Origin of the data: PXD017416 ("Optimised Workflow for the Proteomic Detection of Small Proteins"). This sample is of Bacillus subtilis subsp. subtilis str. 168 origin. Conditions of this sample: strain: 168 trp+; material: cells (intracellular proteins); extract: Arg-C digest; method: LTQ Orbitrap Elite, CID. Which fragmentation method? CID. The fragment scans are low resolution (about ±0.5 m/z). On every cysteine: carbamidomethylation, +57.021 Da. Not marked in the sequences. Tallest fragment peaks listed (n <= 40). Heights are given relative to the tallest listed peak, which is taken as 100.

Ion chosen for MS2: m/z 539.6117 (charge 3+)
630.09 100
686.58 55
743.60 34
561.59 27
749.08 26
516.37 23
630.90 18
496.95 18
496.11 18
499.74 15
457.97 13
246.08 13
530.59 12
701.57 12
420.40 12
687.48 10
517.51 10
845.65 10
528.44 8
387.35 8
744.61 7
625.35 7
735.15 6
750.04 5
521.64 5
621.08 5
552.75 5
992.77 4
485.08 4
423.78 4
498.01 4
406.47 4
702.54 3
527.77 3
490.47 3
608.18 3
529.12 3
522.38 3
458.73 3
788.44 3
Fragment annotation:
387.35 y3
516.37 y4
701.57 y6
496.95 y8^2+
561.59 y9^2+
630.09 y10^2+
420.40 y10^3+
686.58 y11^2+
743.60 y12^2+
246.08 b2
625.35 b5
788.44 b6
406.47 y7-H2O^2+
621.08 y10-H2O^2+
517.51 y4 iso1
702.54 y6 iso1
Top candidate: MNIHEYQGKEVLR
Confidence: 99%
Modifications: none; Calculated mass: 1615.8141 Da; Precursor mass error: -0.5 ppm; Intensity explained: 63%; Cleavages seen: 9 of 12; Protein: Succinate--CoA ligase [ADP-forming] subunit beta (sucC, P80886); Position in protein: 1-13; Measured neutral mass: 1615.813 Da; Residues whose order the peaks leave open: G8-K9, V11-R13